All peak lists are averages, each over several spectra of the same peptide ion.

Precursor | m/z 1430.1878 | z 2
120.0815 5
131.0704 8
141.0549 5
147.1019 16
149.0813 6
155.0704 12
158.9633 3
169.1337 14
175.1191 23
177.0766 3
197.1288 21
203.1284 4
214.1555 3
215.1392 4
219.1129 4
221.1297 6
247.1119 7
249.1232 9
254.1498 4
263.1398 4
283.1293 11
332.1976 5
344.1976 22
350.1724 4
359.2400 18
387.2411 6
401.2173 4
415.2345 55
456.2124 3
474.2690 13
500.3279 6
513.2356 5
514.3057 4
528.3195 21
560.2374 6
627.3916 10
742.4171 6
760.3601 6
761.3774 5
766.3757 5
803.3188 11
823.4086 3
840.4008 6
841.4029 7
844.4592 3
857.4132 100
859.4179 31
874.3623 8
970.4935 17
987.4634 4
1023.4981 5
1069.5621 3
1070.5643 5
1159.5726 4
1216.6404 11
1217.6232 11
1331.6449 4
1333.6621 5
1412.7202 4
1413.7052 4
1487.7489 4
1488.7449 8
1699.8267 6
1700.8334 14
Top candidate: PVFAIVDTN[+0.9840]SDPDGVDFVIPGNDDAIR (confidence 0.99)
Modified residues: deamidation on N9
Molecular formula: C126H191N31O45
Theoretical neutral mass: 2858.3610 Da
Explained intensity: 60%
Cleavages seen: 17 of 26
Order not shown by the fragments: P1-V2, T8-D11, P12-D13, G14-V15, G21-D23, A25-I26
Fragment annotation: 120.08 = imm(F) | 169.13 = a2 | 175.12 = y1 | 197.13 = b2 | 219.11 = internal-FA | 332.20 = internal-FAI | 344.20 = b3 | 359.24 = y3 | 387.24 = a4 | 415.23 = b4 | 474.27 = y4 | 500.33 = a5 | 528.32 = b5 | 627.39 = b6 | 742.42 = b7 | 760.36 = y7 | 841.40 = y16-H2O²⁺ | 857.41 = y8 | 970.49 = y9 | 1069.56 = y10 | 1216.64 = y11 | 1331.64 = y12 | 1412.72 = y13-H2O | 1413.71 = y13-NH3 | 1487.75 = y14 | 1699.83 = y16

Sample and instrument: The biological source of the sample is Escherichia coli. Fragmentation type: HCD.